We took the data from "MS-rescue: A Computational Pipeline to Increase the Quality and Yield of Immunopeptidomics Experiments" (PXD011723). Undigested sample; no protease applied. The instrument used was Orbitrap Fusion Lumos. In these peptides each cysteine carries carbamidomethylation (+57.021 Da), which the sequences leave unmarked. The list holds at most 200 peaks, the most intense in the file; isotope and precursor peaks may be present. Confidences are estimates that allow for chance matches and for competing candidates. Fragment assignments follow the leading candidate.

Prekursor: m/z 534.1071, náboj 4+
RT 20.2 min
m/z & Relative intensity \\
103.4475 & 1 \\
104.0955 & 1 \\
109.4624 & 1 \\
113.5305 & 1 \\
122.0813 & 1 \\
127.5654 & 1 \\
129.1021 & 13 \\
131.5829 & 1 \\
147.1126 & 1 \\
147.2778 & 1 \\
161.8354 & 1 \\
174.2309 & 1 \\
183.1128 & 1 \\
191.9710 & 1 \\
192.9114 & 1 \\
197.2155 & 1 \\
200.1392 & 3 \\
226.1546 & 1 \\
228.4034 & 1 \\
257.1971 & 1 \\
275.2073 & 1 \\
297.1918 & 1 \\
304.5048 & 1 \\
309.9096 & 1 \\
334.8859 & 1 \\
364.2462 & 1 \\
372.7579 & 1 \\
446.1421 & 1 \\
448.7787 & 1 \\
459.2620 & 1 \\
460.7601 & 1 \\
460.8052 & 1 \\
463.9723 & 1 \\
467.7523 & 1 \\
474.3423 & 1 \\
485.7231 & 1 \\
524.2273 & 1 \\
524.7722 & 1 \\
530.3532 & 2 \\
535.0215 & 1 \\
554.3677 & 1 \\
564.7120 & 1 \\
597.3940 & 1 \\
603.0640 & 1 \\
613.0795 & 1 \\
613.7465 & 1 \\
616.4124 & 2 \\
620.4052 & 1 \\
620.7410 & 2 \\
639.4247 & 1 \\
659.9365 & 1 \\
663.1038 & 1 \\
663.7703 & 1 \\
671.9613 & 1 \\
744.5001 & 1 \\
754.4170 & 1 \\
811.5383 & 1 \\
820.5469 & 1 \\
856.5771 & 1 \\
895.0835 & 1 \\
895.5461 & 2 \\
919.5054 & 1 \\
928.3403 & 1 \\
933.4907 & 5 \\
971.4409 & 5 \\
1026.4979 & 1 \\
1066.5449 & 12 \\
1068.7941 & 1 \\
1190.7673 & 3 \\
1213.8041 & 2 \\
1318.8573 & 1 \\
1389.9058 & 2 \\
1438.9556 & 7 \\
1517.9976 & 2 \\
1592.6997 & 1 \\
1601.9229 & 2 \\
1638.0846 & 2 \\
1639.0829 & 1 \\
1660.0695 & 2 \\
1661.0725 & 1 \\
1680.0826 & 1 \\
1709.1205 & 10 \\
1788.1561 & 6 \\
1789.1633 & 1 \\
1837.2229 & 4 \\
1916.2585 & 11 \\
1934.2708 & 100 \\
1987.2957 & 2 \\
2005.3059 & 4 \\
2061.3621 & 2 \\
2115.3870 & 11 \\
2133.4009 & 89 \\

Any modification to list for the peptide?
The answer is no.

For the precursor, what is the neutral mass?
The neutral mass is 2132.399 Da, from (m/z − 1.00728) × 4.

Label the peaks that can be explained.
m/z 147.11: y1
m/z 275.21: y2
m/z 474.34: y4
m/z 616.41: y6
m/z 744.50: y7
m/z 372.76: y7^2+
m/z 1213.80: y12
m/z 1438.96: y14
m/z 1638.08: y16
m/z 1709.12: y17
m/z 1837.22: y18
m/z 613.08: y18^3+
m/z 1934.27: y19
m/z 200.14: b2
m/z 297.19: b3
m/z 460.81: b9^2+
m/z 1190.77: b12
m/z 1389.91: b14
m/z 463.97: b14^3+
m/z 1518.00: b15
m/z 530.35: b16^3+
m/z 1660.07: b17
m/z 620.41: b19^3+
m/z 1987.30: b20
m/z 663.10: b20^3+
m/z 129.10: y1-H2O
m/z 257.20: y2-H2O
m/z 364.25: y7-NH3^2+
m/z 183.11: b2-NH3
m/z 2133.40: prec
m/z 226.15: int KP
m/z 1639.08: y16 isotope
m/z 1661.07: b17 isotope

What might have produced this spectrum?
AKPKAAKPKAAKAKKAAAKKK (firm)

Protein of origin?
Histone H1.5 (H1-5, P16401), residues 206 to 226.

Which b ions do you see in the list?
b2, b3, b9, b12, b14, b15, b16, b17, b19 and b20.

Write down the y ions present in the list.
y1, y2, y4, y6, y7, y12, y14, y16, y17, y18 and y19.

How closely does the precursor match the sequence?
A theoretical m/z of 534.1072 puts the error at -0.2 ppm.